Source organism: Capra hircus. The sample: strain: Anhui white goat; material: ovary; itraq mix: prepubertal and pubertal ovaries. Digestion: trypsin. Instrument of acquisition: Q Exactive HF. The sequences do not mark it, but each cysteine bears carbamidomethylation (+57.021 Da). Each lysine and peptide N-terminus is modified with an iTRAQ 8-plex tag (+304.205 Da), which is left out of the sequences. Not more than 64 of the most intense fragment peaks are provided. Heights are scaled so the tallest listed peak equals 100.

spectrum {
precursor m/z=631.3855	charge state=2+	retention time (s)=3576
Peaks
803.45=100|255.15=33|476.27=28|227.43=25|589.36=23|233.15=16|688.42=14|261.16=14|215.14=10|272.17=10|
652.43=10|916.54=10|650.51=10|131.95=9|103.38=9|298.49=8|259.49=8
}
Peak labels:
233.15  y2
476.27  b2
589.36  b3
688.42  b4
803.45  b5
916.54  b6
215.14  y2-H2O
First choice: GNLVDLITL
ID confidence: 99%
Formula: C50[13C]7H100N13[15N]O17
Matched intensity: 60%
Backbone bonds with an ion: 6 of 8
Observed mass: 1260.756 Da